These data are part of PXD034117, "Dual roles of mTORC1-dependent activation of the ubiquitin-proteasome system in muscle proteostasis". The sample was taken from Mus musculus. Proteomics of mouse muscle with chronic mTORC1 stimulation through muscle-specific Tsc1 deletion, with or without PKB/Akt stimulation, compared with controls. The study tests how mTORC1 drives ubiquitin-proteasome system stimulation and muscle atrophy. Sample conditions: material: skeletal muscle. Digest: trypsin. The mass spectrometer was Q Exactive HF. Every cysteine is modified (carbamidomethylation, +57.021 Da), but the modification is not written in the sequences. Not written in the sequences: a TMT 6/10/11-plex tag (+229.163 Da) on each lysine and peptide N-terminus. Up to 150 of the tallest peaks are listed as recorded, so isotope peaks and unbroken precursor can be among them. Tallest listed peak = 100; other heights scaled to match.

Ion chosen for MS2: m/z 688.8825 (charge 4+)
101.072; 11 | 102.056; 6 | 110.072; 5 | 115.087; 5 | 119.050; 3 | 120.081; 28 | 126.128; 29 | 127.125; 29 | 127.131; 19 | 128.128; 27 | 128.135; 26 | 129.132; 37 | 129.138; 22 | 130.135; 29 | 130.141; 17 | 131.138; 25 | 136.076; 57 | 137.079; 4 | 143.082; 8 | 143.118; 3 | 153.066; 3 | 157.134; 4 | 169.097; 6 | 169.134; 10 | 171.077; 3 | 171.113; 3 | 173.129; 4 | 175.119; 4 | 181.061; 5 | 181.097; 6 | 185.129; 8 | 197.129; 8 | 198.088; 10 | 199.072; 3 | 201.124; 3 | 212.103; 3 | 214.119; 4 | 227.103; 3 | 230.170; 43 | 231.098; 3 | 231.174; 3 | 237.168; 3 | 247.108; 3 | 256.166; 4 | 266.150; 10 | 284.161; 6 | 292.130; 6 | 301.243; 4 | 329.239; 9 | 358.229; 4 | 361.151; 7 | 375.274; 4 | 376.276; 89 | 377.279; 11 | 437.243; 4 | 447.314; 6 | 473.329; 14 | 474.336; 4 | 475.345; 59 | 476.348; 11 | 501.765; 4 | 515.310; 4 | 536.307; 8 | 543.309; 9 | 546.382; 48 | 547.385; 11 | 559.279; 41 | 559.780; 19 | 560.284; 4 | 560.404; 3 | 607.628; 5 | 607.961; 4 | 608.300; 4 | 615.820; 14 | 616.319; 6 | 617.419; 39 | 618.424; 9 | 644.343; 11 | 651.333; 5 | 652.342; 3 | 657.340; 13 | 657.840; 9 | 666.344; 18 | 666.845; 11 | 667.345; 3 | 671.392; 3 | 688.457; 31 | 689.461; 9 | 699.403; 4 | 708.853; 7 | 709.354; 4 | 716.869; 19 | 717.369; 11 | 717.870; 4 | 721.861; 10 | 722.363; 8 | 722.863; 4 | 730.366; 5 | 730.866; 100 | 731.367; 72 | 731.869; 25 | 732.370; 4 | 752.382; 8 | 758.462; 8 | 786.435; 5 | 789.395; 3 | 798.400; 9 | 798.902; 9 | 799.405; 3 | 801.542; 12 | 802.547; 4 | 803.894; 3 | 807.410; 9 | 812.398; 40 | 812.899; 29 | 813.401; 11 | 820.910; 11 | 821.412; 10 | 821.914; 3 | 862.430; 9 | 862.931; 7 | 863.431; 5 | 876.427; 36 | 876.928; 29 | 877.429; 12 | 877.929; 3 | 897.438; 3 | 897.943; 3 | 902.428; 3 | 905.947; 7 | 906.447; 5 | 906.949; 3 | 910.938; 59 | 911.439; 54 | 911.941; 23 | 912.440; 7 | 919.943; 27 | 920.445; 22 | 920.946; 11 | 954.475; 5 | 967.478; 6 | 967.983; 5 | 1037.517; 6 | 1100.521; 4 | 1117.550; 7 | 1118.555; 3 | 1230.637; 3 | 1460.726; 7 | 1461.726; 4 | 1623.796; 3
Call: VWSRDEDITEYQSILAAAVK, 0.99
Modified residues: only the fixed ones
Calculated monoisotopic mass: 2751.4849 Da
Intensity explained: 77%
Bonds covered: 15 of 19
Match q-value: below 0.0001
Organism: Mus musculus
Order not fixed by the main ion series: W2-D5, L15-A16
Explained peaks:
730.87 → b10²⁺
376.28 → y1
731.37 → b10²⁺+i
475.35 → y2
910.94 → b13-H2O²⁺
136.08 → immonium Y
911.44 → b13-H2O²⁺+i
546.38 → y3
230.17 → whole tag
559.28 → b7²⁺
812.40 → b11²⁺
617.42 → y4
129.13 → tag reporter
876.43 → b12²⁺
127.13 → tag reporter
130.14 → tag reporter
812.90 → b11²⁺+i
876.93 → b12²⁺+i
126.13 → tag reporter
919.94 → b13²⁺
128.13 → tag reporter
128.14 → tag reporter
731.87 → b10²⁺+2i
131.14 → tag reporter
911.94 → b13-H2O²⁺+2i
129.14 → tag reporter
920.45 → b13²⁺+i
559.78 → b7²⁺+i
127.13 → tag reporter
666.34 → b9²⁺
130.14 → tag reporter
615.82 → b8²⁺
657.34 → b9-H2O²⁺
801.54 → y6
877.43 → b12²⁺+2i
920.95 → b13²⁺+2i
813.40 → b11²⁺+2i
547.39 → y3+i
666.85 → b9²⁺+i
377.28 → y1+i
101.07 → immonium Q
476.35 → y2+i
721.86 → b10-H2O²⁺
618.42 → y4+i
657.84 → b9-H2O²⁺+i
329.24 → b1
143.08 → int. AA
722.36 → b10-H2O²⁺+i
185.13 → int. LA
1460.73 → b10
1117.55 → b7
912.44 → b13-H2O²⁺+3i
102.06 → immonium E
616.32 → b8²⁺+i
967.48 → b14-H2O²⁺
292.13 → int. YQ
967.98 → b14-H2O²⁺+i
115.09 → int. AA-CO
437.24 → b5²⁺
560.28 → b7²⁺+2i
157.13 → int. LA-CO
732.37 → b10²⁺+3i
802.55 → y6+i
173.13 → int. SI-CO
137.08 → immonium Y+i
722.86 → b10-H2O²⁺+2i
214.12 → int. AAA
1461.73 → b10+i
256.17 → int. LAA
1100.52 → b7-NH3
501.77 → b6²⁺
301.24 → a1
143.12 → int. AV-CO
171.11 → int. AV
201.12 → int. SI
231.10 → int. TE
1230.64 → b8
1118.56 → b7+i
231.17 → whole tag+i
1623.80 → b11
667.35 → b9²⁺+2i
877.93 → b12²⁺+3i
Likely interfering peptide: IGDEYFTFITDCK (3+, m/z 689.69): y2 536.31, b4 644.34, y3 651.33, y4 752.38, b5 807.41, b6 954.48